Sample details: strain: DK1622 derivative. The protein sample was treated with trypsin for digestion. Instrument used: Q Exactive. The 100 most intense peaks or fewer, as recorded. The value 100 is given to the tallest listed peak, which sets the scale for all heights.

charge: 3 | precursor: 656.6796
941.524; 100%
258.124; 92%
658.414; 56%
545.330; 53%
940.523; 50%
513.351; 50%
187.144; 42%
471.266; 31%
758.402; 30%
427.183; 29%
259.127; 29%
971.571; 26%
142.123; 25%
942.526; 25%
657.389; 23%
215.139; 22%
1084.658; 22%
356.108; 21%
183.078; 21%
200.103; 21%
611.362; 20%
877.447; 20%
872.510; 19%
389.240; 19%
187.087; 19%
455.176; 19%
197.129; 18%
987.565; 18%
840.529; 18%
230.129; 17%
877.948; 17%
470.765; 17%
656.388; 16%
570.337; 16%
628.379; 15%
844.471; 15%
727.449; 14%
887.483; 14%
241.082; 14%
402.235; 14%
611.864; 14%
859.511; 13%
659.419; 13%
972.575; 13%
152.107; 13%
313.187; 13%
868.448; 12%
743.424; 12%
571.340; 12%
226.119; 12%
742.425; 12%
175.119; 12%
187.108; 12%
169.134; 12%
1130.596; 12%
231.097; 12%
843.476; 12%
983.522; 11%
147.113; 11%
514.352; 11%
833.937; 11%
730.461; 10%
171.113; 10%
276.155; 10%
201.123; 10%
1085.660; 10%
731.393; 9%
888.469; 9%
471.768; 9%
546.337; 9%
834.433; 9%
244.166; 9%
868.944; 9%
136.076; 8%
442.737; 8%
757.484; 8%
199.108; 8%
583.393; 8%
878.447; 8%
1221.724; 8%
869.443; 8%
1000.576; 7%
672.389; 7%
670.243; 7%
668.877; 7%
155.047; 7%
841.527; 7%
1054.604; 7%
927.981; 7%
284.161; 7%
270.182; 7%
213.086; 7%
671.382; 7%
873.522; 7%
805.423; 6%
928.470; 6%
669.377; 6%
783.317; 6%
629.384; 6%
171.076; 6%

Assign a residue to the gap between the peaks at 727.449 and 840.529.
The peaks are 113.080 apart, matching leucine or isoleucine (L/I) with residue mass 113.084.

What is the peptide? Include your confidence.
  LTSGGTDN[+0.9840]HLMLVDLRPK: 99%

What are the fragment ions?
513.351 = y4+; 187.144 = a2+; 971.571 = y8+; 215.139 = b2+; 1084.658 = y9+; 611.362 = y10++; 877.447 = y16++; 197.129 = b2-H2O+; 840.529 = y7+; 877.948 = y16++ isotope; 628.379 = y5+; 727.449 = y6+; 611.864 = y10++ isotope; 972.575 = y8+ isotope; 868.448 = y16-H2O++; 147.113 = y1+; 514.352 = y4+ isotope; 833.937 = y15++; 1085.660 = y9+ isotope; 834.433 = y15++ isotope; 244.166 = y2+; 868.944 = y16-H2O++ isotope; 878.447 = y16++ 2nd isotope; 1221.724 = y10+; 869.443 = y16-H2O++ 2nd isotope; 668.877 = y11++; 841.527 = y7+ isotope; 927.981 = y17++; 284.161 = b3-H2O+; 805.423 = y14++; 669.377 = y11++ isotope; 629.384 = y5+ isotope

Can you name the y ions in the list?
y1, y2, y4, y5, y6, y7, y8, y9, y10, y11, y14, y15, y16 and y17.

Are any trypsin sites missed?
Zero missed sites.

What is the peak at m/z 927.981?
m/z 927.981 represents y17++, namely the last 17 residues (TSGGTDNHLMLVDLRPK), charge 2+.

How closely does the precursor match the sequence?
The calculated m/z equals 656.6788; accordingly, the error equals +1.2 ppm.